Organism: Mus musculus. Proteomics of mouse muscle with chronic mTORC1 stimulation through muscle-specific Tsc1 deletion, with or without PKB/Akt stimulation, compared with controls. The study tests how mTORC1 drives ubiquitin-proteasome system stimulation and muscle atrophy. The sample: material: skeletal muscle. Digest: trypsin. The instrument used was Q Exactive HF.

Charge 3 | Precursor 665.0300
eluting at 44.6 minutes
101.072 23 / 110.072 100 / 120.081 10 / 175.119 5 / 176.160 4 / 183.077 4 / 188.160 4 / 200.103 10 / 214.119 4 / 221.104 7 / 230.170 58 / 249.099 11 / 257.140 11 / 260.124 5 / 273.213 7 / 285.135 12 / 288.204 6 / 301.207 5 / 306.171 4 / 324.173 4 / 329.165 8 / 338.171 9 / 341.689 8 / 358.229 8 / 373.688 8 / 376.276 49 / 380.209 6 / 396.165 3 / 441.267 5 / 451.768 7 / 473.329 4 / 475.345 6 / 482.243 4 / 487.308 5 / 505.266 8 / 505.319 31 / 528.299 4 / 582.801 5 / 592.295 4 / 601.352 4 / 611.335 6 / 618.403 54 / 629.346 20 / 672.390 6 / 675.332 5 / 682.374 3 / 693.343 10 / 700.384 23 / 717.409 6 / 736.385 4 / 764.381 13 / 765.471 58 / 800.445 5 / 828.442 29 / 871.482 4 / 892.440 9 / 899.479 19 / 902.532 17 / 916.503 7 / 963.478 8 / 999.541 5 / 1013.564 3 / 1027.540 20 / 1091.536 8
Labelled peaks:
| m/z | ion |
|---|---|
| 101.072 | immonium Q |
| 110.072 | immonium H |
| 120.081 | immonium F |
| 200.103 | int AQ |
| 230.170 | tag ion |
| 257.140 | int HF-CO |
| 260.124 | int STA |
| 273.213 | a1+ |
| 285.135 | int HF |
| 301.207 | b1+ |
| 358.229 | b2+ |
| 376.276 | y1+ |
| 441.267 | b3-CH4SO+ |
| 451.768 | y5++ |
| 487.308 | y2-H2O+ |
| 505.266 | b3+ |
| 505.319 | y2+ |
| 528.299 | b4-CH4SO+ |
| 592.295 | b4+ |
| 618.403 | y3+ |
| 629.346 | b5-CH4SO+ |
| 675.332 | b5-H2O+ |
| 693.343 | b5+ |
| 700.384 | b6-CH4SO+ |
| 736.385 | y11-NH3++ |
| 764.381 | b6+ |
| 765.471 | y4+ |
| 828.442 | b7-CH4SO+ |
| 892.440 | b7+ |
| 899.479 | b8-CH4SO+ |
| 902.532 | y5+ |
| 963.478 | b8+ |
| 1013.564 | y6-NH3+ |
| 1027.540 | b9-CH4SO+ |
| 1091.536 | b9+ |
Sequences that fit:
  (tmt)-AGM(ox)STAQAQHFLEK(tmt) - strong, 90%
Modifications: a TMT 6/10/11-plex tag on the N-terminus, oxidation on M3 and a TMT 6/10/11-plex tag on K14
Molecular formula: C81[13C]8H143N21[15N]2O26S
Theoretical neutral mass: 1992.0504 Da
Share of listed intensity explained: 80%
Taxon: Mus musculus